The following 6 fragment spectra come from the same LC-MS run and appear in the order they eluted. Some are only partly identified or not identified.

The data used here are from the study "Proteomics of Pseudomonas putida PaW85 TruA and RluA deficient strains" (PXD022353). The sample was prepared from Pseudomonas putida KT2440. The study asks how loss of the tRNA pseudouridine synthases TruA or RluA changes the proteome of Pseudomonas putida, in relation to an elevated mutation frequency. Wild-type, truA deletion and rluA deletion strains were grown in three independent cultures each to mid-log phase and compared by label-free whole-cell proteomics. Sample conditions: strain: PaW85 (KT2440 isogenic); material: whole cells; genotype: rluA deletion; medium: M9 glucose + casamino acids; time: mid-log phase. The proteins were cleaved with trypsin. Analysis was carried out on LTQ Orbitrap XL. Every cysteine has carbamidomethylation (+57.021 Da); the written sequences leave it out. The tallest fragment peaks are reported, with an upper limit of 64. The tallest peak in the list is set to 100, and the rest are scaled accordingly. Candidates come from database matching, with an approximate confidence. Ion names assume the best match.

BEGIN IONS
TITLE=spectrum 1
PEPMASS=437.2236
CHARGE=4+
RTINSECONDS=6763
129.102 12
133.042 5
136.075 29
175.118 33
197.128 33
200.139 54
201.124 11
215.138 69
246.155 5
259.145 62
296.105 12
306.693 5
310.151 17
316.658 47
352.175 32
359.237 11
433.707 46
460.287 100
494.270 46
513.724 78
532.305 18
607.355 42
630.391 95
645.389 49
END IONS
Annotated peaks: {"175.118": "y1 +R", "259.145": "y4 2+ +GER", "316.658": "y5 2+ +D", "352.175": "y6 2+ +A", "433.707": "y7 2+ +Y", "513.724": "y8 2+ +C", "310.151": "b3 +TAH", "494.270": "b5 +IA", "607.355": "b6 +L", "133.042": "imm C(cam)", "136.075": "imm Y"}
Peptide call: TAHIALLCYADGERR [99%]
PTMs: only the fixed ones | Organism: Pseudomonas putida | Measured neutral mass: 1744.865 Da

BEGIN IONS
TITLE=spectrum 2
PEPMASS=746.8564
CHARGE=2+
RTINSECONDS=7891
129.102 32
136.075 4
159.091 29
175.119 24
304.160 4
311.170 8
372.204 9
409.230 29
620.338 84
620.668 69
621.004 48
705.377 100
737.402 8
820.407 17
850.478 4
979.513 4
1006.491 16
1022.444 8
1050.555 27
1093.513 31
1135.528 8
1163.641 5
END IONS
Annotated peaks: {"175.119": "y1 +R", "409.230": "y3 +PH", "705.377": "y6 +PQA", "820.407": "y7 +D", "1006.491": "y8 +W", "1093.513": "y9 +S", "129.102": "a2", "159.091": "imm W"}
Peptide call: VGGWSWDPQAPHR [99%]
PTMs: none | Organism: Pseudomonas putida | Measured neutral mass: 1491.698 Da

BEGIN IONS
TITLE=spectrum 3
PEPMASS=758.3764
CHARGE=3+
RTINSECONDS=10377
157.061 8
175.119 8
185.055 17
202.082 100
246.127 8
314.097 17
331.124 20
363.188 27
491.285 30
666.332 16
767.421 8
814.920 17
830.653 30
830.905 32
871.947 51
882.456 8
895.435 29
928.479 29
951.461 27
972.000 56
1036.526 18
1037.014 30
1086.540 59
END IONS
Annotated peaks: {"363.188": "y3 +TDK", "491.285": "y4 +K", "767.421": "y6 +YI", "882.456": "y7 +D", "1086.540": "y9 +GF", "814.920": "y13 2+", "871.947": "y14 2+ +N", "928.479": "y15 2+ +I", "972.000": "y16 2+ +S", "1036.526": "y17 2+ +E", "202.082": "b2 +SN", "331.124": "b3 +E", "185.055": "b2-NH3", "314.097": "b3-NH3"}
Peptide call: SNESINWDKLGFDYIKTDK [99%]
PTMs: none | Organism: Pseudomonas putida | Measured neutral mass: 2272.107 Da

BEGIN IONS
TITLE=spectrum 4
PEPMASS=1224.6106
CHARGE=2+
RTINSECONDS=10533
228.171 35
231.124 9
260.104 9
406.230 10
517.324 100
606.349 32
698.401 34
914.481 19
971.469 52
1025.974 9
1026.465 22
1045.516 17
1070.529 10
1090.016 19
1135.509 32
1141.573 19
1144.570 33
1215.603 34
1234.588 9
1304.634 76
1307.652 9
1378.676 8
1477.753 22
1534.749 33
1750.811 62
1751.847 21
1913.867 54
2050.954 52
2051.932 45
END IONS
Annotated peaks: {"406.230": "y4", "606.349": "y6 +SL", "971.469": "y9 +YSD", "1070.529": "y10 +V", "1141.573": "y11 +A", "1304.634": "y12 +Y", "1534.749": "y14 +MV", "1750.811": "y16 +TD", "1913.867": "y17 +Y", "2050.954": "y18 +H", "1025.974": "y18 2+", "1090.016": "y19 2+ +K", "698.401": "b6", "914.481": "b8 +TD", "1045.516": "b9 +M", "1144.570": "b10 +V", "1307.652": "b11 +Y", "1378.676": "b12 +A", "1477.753": "b13 +V", "517.324": "b5-H2O", "1215.603": "precursor-H2O 2+", "228.171": "VK internal"}
Peptide call: AVVKHYTDMVYAVYSDSLSTAK [99%]
PTMs: none | Organism: Pseudomonas putida | Measured neutral mass: 2447.207 Da

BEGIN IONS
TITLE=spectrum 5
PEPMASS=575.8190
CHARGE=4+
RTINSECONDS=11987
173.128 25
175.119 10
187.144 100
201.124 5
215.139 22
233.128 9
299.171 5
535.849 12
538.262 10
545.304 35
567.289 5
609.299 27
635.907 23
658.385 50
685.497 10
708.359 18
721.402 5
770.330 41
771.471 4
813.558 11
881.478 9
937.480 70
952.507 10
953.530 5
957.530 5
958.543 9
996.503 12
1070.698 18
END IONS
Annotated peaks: {"685.497": "y6", "813.558": "y7 +Q", "1070.698": "y10 +SGI", "535.849": "y10 2+", "635.907": "y12 2+ +TV", "770.330": "b6", "299.171": "GIQ internal"}
Peptide call: KYDFSEPYTVSGIQALILKK [90%]
PTMs: none | Organism: Pseudomonas putida | Measured neutral mass: 2299.247 Da

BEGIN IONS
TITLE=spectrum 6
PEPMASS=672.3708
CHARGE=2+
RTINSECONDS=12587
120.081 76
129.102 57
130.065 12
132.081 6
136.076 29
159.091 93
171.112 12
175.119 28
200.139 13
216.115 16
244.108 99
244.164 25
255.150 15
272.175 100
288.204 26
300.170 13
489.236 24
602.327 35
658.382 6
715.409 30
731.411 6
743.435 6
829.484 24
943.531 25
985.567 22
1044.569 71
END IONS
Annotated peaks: {"175.119": "y1 +R", "602.327": "y5", "715.409": "y6 +I", "1044.569": "y9 +TDL", "300.170": "b2 +WL", "272.175": "a2", "171.112": "LG internal", "159.091": "imm W"}
Peptide call: WLTDLILGQER [50%] or WLTDLLLGQER [50%]
Leucine and isoleucine cannot be told apart here.
Measured neutral mass: 1342.727 Da